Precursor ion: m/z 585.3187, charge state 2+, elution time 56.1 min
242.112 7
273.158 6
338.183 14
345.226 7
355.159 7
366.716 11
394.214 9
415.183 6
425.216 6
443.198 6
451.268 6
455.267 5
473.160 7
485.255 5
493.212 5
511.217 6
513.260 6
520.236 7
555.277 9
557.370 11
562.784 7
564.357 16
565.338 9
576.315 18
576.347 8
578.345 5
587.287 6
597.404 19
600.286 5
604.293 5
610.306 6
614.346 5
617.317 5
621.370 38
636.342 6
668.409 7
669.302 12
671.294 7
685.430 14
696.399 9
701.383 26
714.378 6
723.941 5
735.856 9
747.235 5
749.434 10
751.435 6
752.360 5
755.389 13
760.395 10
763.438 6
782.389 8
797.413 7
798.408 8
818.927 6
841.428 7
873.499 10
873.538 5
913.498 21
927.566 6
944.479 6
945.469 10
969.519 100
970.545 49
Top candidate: SIGYQGLIYR
Confidence in the match: very strong
Mods: none
Chemical formula: C54H84N14O15
Precursor error: -1.0 ppm
Intensity explained: 29%
Residues the ladder does not order: S1-I2, G3-Y4, Y9-R10
Assigned peaks:
338.183: y(2)
451.268: y(3)
564.357: y(4)
576.315: precursor-18^2
621.370: y(5)
749.434: y(6)
969.519: y(8)

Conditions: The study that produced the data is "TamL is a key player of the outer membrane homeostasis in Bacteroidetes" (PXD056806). Sampled organism(s): Flavobacterium johnsoniae. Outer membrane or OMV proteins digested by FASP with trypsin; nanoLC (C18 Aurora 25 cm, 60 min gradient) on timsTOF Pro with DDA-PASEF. The sample: medium: CYE medium. Enzyme used for proteolysis: trypsin. What were the spectra measured on? timsTOF Pro.